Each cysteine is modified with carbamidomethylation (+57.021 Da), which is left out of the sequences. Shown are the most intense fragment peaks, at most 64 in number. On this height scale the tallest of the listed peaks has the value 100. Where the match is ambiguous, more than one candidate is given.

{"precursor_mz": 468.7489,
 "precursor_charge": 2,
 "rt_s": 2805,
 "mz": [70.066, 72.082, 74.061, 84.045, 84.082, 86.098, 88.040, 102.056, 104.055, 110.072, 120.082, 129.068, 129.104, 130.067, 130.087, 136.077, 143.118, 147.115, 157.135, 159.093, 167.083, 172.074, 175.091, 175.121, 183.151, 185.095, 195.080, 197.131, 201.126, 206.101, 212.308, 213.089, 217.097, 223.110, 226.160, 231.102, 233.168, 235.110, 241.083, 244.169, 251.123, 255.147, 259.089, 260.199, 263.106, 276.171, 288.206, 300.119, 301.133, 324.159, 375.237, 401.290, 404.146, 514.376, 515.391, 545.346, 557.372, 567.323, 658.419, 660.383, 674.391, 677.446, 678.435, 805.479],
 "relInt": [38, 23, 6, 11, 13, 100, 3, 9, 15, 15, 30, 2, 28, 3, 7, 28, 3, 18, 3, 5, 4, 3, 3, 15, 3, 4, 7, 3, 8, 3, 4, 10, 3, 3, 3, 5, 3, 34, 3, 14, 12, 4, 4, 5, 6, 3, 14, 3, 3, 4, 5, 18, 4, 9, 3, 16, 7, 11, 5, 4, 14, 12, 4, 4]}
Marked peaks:
* 175.121 = y1
* 288.206 = y2
* 375.237 = y3
* 545.346 = y5
* 674.391 = y6
* 263.106 = b2
* 88.040 = a1
* 235.110 = a2
* 84.045 = imm E-H2O
* 86.098 = imm L/I
* 102.056 = imm E
* 120.082 = imm F
Ranking:
1) DFEGISLR [0.70]
2) something else [0.30]
Measured neutral mass: 935.483 Da

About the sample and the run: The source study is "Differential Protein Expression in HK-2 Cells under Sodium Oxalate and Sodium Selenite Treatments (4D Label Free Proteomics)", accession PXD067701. Species of origin: Homo sapiens. The sample: strain: HK-2; material: cells. enzyme=trypsin. The instrument was Q Exactive, and the fragmentation method was HCD.